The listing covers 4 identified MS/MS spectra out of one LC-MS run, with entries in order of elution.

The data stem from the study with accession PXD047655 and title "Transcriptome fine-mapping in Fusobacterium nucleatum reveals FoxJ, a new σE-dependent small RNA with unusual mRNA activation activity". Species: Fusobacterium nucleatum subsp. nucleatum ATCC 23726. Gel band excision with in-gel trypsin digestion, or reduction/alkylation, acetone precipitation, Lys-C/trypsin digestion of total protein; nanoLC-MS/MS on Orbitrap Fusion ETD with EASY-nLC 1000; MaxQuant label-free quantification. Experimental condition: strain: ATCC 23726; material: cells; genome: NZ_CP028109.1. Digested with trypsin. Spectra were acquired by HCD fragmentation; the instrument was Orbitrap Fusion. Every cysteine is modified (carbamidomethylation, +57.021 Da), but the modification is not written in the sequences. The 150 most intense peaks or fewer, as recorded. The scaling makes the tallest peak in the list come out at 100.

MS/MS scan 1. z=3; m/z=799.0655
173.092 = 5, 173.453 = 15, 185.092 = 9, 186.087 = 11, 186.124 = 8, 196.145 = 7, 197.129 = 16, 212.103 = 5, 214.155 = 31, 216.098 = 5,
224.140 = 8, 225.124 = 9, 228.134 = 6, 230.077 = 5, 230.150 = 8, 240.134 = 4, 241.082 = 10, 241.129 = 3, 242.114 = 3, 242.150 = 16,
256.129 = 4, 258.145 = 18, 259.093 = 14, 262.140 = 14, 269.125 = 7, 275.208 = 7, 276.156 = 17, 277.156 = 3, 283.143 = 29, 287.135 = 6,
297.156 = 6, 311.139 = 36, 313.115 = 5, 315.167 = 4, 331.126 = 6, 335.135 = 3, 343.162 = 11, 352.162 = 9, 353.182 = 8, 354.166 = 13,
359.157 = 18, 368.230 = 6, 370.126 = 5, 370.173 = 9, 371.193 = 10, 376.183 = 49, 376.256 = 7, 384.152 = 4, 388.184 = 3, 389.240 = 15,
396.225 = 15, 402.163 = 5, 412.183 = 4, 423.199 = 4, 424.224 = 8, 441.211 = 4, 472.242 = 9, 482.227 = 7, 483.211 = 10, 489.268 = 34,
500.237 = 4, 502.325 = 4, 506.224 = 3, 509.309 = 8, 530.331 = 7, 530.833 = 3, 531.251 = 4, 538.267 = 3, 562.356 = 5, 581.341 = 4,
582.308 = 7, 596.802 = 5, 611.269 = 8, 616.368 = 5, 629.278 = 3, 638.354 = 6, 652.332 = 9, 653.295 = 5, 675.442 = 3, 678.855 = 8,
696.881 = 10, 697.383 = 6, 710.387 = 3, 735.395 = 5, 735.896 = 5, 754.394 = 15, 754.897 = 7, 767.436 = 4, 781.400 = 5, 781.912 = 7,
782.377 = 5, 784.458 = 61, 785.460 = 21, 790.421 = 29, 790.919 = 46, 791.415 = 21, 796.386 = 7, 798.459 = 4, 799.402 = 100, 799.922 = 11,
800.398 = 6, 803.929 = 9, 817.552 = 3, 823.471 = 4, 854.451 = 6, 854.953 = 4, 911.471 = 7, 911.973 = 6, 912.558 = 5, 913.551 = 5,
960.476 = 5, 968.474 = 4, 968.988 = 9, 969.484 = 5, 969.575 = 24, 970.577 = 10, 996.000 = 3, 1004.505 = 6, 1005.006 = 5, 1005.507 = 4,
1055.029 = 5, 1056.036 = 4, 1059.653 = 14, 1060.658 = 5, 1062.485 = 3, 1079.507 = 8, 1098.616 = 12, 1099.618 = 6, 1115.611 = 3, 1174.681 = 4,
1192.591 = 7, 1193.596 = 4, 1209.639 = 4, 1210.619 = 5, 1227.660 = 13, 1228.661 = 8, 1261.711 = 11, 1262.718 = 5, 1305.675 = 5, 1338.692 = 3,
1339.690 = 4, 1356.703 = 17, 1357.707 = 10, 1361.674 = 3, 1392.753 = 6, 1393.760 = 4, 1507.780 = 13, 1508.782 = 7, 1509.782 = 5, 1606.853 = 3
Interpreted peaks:
186.087  b3
269.125  b4-H2O
275.208  y2
287.135  b4
370.173  b5-H2O
376.256  y3
388.184  b5
441.211  b6-H2O
530.331  y10++
530.833  y10++ 13C
562.356  y5
675.442  y6
696.881  y13++
697.383  y13++ 13C
754.394  y14++
754.897  y14++ 13C
803.929  y15++
817.552  y7
854.451  y16++
854.953  y16++ 13C
911.471  y17++
911.973  y17++ 13C
960.476  y18-NH3++
968.988  y18++
969.484  y18++ 13C
1004.505  y19++
1005.006  y19++ 13C
1005.507  y19++ 13C2
1055.029  y20++
1059.653  y10
1060.658  y10 13C
1174.681  y11
1261.711  y12
1262.718  y12 13C
1392.753  y13
1393.760  y13 13C
1507.780  y14
1508.782  y14 13C
1509.782  y14 13C2
1606.853  y15
Possible sequences:
1) GGATTADNTVDMSDGNAK[Methyl]ISVTKK | good
Chemical formula: C97H167N29O39S
Residues the ladder does not order: G1-A3, G15-A17, S20-V21

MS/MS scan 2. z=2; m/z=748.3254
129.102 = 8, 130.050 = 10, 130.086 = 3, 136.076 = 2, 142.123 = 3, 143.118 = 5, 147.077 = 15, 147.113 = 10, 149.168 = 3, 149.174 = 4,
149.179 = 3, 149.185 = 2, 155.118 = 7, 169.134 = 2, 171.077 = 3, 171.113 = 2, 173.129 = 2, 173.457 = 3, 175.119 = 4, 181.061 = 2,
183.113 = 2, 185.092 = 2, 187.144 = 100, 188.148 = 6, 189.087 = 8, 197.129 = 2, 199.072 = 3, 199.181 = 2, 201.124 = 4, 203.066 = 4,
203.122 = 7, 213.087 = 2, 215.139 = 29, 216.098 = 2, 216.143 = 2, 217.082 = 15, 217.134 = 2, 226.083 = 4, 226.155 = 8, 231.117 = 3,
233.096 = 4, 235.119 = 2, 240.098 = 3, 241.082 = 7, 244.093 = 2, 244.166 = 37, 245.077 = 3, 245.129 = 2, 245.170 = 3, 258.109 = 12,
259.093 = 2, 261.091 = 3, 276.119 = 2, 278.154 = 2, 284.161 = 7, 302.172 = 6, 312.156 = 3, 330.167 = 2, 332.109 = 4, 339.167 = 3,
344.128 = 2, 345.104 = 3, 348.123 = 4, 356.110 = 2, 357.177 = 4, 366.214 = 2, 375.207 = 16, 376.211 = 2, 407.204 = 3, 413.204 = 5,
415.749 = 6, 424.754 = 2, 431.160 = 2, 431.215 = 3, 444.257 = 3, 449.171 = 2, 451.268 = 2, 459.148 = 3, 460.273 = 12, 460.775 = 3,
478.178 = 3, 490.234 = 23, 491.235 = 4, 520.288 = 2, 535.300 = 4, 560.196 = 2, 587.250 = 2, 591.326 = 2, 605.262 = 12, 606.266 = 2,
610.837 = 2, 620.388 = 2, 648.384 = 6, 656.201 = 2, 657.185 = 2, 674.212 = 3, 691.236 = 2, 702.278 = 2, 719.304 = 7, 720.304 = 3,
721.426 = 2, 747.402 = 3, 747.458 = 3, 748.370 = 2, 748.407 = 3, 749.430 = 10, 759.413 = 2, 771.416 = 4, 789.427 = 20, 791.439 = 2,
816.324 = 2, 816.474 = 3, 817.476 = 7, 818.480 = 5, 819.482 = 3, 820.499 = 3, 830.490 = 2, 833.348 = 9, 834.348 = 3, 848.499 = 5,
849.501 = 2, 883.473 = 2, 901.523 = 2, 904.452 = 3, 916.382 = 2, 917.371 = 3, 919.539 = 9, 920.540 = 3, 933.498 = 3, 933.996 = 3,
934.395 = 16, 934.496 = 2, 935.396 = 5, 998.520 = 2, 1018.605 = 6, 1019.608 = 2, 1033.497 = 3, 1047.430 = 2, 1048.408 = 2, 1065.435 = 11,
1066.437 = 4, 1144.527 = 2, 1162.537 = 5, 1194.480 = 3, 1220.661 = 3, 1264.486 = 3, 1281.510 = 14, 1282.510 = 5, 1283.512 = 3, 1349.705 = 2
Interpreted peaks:
129.102  y1-H2O
130.086  y1-NH3
147.113  y1
173.129  int. LS-CO
183.113  int. LS-H2O
187.144  a2
188.148  a2 13C
189.087  int. SE-CO
197.129  b2-H2O
199.072  int. SE-H2O
201.124  int. LS
215.139  b2
216.098  int. TN
216.143  b2 13C
217.082  int. SE
226.155  y2-H2O
233.096  int. MT
244.166  y2
245.170  y2 13C
261.091  int. EM
284.161  b3-H2O
302.172  b3
312.156  int. LSE-H2O
330.167  int. LSE
344.128  int. DMP
345.104  int. NN[Deamidated]D
348.123  int. SEM
375.207  y3
376.211  y3 13C
413.204  b4-H2O
431.215  b4
449.171  int. SEMT
459.148  int. NNN[Deamidated]D
490.234  y4
491.235  y4 13C
587.250  y5-H2O
605.262  y5
606.266  y5 13C
702.278  y6-NH3
719.304  y6
720.304  y6 13C
816.324  y7-NH3
833.348  y7
834.348  y7 13C
916.382  y8-H2O
917.371  y8-NH3
934.395  y8
935.396  y8 13C
1047.430  y9-H2O
1048.408  y9-NH3
1065.435  y9
1066.437  y9 13C
1194.480  y10
1264.486  y11-NH3
1281.510  y11
1282.510  y11 13C
1283.512  y11 13C2
Possible sequences:
1) TLSEMTNNN[Deamidated]DMPK | firm
Chemical formula: C59H98N16O25S2
Residues the ladder does not order: T1-L2

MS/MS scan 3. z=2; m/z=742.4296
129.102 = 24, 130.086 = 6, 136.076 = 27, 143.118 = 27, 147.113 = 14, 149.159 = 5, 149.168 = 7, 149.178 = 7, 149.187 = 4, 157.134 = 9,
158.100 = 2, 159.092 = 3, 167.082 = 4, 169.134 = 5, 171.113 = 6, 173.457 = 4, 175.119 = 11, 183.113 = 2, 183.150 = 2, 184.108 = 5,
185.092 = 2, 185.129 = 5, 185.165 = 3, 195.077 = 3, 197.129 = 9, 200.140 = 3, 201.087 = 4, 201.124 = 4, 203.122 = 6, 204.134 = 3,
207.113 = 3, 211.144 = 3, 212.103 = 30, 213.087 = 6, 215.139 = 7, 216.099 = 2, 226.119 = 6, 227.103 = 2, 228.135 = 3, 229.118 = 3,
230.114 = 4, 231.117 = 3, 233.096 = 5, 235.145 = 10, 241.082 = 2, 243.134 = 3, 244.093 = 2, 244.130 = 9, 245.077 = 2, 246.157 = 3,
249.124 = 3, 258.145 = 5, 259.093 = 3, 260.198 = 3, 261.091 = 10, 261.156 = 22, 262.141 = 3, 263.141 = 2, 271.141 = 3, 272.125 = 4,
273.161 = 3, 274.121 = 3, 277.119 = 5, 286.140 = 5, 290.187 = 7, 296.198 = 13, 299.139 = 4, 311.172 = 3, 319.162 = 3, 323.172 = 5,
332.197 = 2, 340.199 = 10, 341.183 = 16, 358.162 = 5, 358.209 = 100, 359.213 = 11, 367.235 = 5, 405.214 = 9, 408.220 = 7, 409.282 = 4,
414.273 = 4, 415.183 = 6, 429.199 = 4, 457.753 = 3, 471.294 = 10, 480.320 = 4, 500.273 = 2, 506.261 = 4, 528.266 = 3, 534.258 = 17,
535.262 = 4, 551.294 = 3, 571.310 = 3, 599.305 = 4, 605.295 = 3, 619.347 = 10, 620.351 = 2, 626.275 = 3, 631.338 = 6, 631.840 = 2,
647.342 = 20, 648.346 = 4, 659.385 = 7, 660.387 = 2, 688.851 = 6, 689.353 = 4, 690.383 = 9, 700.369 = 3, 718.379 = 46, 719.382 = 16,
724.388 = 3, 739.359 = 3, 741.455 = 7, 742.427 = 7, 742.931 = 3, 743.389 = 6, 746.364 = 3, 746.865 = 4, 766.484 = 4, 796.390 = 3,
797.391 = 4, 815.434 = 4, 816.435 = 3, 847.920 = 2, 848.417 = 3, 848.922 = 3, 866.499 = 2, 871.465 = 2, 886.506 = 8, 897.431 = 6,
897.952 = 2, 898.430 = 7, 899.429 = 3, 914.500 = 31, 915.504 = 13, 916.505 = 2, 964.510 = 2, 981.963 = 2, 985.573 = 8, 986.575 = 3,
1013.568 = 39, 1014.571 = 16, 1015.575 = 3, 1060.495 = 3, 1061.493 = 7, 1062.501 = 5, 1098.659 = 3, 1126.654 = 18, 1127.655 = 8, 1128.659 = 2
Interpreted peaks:
129.102  y1-H2O
130.086  y1-NH3
147.113  y1
157.134  int. IA-CO
169.134  int. PV-CO
183.150  int. IP-CO
184.108  int. PN-CO
185.129  int. IA
197.129  int. PV
211.144  int. IP
212.103  int. PN
215.139  int. EI-CO
243.134  int. EI
244.130  y2-NH3
245.077  int. DE
258.145  int. K[Methyl]D
261.156  y2
273.161  b2-NH3
290.187  b2
296.198  int. PVV
340.199  y3-H2O
341.183  y3-NH3
358.162  int. DEI
358.209  y3
359.213  y3 13C
367.235  int. APVV
405.214  b3
408.220  b7++
409.282  int. PVVI
429.199  int. DEIA
457.753  b8++
471.294  y4
500.273  int. K[Methyl]DEI
506.261  a4
534.258  b4
535.262  b4 13C
619.347  a5
620.351  a5 13C
647.342  b5
648.346  b5 13C
690.383  a6
700.369  b6-H2O
718.379  b6
719.382  b6 13C
742.427  precursor++
742.931  precursor++ 13C
766.484  y7
815.434  b7
816.435  b7 13C
886.506  a8
914.500  b8
915.504  b8 13C
916.505  b8 13C2
985.573  a9
986.575  a9 13C
1013.568  b9
1014.571  b9 13C
1015.575  b9 13C2
1098.659  a10
1126.654  b10
1127.655  b10 13C
1128.659  b10 13C2
Possible sequences:
1) FK[Methyl]DEIAPVVIPNK | good
Chemical formula: C70H114N16O19
Residues the ladder does not order: F1-K2

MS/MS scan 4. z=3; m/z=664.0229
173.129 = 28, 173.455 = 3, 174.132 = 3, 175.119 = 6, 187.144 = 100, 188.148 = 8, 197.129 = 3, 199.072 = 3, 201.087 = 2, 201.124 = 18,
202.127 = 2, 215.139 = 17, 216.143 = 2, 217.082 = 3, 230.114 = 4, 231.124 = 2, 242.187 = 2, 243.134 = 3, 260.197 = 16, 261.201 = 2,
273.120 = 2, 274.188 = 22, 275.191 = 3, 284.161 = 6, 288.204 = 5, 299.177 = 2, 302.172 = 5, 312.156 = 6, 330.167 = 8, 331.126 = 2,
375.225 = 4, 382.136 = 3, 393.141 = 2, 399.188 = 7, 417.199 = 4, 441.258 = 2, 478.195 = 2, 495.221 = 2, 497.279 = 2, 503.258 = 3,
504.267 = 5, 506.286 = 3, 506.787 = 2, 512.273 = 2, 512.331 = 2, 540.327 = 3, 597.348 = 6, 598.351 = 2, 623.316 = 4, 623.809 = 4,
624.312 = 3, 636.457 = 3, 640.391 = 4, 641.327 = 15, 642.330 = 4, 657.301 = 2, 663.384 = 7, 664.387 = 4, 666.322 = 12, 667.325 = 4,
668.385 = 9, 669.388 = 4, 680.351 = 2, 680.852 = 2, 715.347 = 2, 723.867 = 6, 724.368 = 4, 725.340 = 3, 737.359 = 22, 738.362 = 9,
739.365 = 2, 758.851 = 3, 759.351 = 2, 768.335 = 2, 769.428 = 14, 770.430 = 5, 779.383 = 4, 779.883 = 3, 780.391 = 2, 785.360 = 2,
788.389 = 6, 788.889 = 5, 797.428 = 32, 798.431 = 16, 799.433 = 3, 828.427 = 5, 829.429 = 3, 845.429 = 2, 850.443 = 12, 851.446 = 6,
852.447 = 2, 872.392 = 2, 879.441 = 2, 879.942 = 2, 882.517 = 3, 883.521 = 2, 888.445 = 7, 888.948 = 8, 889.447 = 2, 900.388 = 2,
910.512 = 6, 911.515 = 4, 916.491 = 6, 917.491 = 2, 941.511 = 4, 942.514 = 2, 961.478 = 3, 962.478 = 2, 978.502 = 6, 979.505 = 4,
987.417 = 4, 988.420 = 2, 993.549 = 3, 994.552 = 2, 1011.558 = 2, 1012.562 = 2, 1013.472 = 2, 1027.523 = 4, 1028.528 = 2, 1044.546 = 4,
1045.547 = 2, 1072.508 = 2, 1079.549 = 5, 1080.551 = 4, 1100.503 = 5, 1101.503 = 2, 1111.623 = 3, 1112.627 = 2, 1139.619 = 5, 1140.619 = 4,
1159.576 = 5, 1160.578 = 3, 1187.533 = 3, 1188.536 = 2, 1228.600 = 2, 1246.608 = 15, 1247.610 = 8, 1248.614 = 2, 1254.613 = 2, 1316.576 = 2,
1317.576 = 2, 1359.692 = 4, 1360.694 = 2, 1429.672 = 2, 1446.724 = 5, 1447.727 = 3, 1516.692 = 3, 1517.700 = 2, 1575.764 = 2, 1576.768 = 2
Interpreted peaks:
175.119  y1
274.188  y2
275.191  y2 13C
299.177  b6++
393.141  int. YND
441.258  b4
497.279  b10-H2O++
503.258  y4
506.286  b10++
506.787  b10++ 13C
512.331  a5
540.327  b5
597.348  b6
598.351  b6 13C
640.391  a7
666.322  y5
667.325  y5 13C
668.385  b7
669.388  b7 13C
737.359  y6
738.362  y6 13C
739.365  y6 13C2
769.428  a8
770.430  a8 13C
797.428  b8
798.431  b8 13C
799.433  b8 13C2
850.443  y7
851.446  y7 13C
852.447  y7 13C2
882.517  a9
883.521  a9 13C
910.512  b9
911.515  b9 13C
961.478  y8-NH3
962.478  y8-NH3 13C
978.502  y8
979.505  y8 13C
993.549  b10-H2O
994.552  b10-H2O 13C
1011.558  b10
1012.562  b10 13C
1079.549  y9
1080.551  y9 13C
1111.623  a11
1112.627  a11 13C
1139.619  b11
1140.619  b11 13C
Possible sequences:
1) RLGNVGAEITQLAYNDVR at M+1 | firm
Chemical formula: C85H141N27O28
Residues the ladder does not order: R1-N4, N15-D16